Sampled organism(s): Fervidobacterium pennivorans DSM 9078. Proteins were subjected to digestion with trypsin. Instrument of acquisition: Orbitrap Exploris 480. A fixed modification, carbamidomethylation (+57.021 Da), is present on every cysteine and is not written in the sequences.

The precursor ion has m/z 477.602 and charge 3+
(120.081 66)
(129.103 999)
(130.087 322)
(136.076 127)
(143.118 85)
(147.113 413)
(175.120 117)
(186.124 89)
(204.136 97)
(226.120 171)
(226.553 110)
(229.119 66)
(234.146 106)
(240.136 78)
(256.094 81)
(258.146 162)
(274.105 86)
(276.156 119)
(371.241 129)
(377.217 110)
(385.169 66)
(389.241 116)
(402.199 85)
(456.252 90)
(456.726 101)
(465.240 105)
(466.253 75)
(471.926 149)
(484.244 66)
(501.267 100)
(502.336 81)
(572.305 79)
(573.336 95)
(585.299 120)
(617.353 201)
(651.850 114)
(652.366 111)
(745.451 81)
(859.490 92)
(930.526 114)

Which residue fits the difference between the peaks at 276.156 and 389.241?
The gap equals 113.085 and corresponds to leucine or isoleucine (L/I), which has a residue mass of 113.084.

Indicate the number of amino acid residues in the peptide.
It contains 13 residues.

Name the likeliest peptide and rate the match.
KGSEVANKDILEK 99%

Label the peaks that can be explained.
147.113 → y1
276.156 → y2
389.241 → y3
617.353 → y5
745.451 → y6
859.490 → y7
930.526 → y8
651.850 → y12(2+)
186.124 → b2
402.199 → b4
501.267 → b5
572.305 → b6
465.240 → b9(2+)
129.103 → y1-H2O
130.087 → y1-NH3
258.146 → y2-H2O
385.169 → b4-NH3
484.244 → b5-NH3
456.726 → b9-NH3(2+)
471.926 → p-NH3(3+)
229.119 → int. EV
256.094 → int. GSE-H2O
274.105 → int. GSE

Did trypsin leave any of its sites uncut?
2; cleavage was missed after K1 and K8.

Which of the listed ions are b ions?
b2, b4, b5, b6 and b9.